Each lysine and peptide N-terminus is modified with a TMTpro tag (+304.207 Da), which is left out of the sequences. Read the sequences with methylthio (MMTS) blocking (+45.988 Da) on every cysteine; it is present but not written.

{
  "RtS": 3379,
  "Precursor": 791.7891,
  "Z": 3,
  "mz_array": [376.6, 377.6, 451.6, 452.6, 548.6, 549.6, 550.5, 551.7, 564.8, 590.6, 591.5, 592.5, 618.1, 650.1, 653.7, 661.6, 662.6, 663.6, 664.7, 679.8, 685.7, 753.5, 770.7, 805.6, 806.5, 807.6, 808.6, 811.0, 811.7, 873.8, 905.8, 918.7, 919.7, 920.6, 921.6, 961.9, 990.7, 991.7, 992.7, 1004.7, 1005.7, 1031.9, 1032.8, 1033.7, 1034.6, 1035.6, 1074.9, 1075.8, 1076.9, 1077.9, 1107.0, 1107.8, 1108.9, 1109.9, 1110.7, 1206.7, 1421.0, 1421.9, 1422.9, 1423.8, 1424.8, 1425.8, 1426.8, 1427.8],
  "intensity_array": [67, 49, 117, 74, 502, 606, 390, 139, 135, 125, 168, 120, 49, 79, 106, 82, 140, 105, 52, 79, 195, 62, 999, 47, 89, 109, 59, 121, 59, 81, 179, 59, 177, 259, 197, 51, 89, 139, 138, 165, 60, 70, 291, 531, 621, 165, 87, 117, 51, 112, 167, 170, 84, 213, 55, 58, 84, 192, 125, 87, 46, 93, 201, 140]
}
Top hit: M(ox)EGDLKAPEVDIK (prob. 0.90)
Organism: Homo sapiens
Measured neutral mass: 2372.345 Da
Residues the ladder does not order: M1-D4, L5-K6, P8-D11, I12-K13
Peak assignments: 685.7 is b7²⁺, 905.8 is b11²⁺, 1004.7 is y6, 811.0 is y9²⁺, 1075.8 is y7, 650.1 is b6²⁺, 753.5 is b4, 1005.7 is y6 13C, 1076.9 is y7 13C

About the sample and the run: The sample was taken from Homo sapiens. The sample was digested using trypsin. Spectra from Orbitrap Fusion Lumos, fragmentation method CID. Fragment masses are of low resolution, good to about 0.5 m/z.